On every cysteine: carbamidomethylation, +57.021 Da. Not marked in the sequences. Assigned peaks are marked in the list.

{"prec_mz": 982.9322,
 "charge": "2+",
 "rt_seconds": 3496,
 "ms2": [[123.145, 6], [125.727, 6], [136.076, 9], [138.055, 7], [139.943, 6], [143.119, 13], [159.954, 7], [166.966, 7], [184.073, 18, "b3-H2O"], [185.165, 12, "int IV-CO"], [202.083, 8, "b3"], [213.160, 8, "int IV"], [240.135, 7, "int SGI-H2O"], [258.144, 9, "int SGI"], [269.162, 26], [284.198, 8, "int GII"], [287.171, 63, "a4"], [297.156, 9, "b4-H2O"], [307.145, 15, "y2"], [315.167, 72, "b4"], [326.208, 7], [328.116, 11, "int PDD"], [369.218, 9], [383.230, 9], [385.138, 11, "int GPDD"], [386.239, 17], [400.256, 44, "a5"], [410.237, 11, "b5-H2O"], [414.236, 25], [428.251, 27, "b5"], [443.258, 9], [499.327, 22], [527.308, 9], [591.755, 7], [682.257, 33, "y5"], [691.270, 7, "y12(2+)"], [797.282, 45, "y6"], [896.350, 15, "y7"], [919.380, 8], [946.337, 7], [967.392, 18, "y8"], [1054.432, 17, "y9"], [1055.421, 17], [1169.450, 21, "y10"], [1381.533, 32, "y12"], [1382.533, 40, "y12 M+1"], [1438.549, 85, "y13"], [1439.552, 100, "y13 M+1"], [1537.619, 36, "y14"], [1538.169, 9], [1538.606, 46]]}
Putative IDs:
- GSGIIVGPDDSAVDMDECK [99%]
Modified residues: only the fixed ones; Explained intensity: 73%; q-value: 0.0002; Protein match: Fibrillin-1 (FBN1, P35555); Taxon: Homo sapiens; Precursor neutral mass: 1963.850 Da

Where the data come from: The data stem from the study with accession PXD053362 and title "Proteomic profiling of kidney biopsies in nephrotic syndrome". The sample was taken from Homo sapiens. The sample: material: laser-microdissected kidney biopsy tissue (FFPE); clinical group: idiopathic nephrotic syndrome. Protein cleavage by trypsin. MS instrument: Orbitrap Exploris 480 | fragmentation: HCD.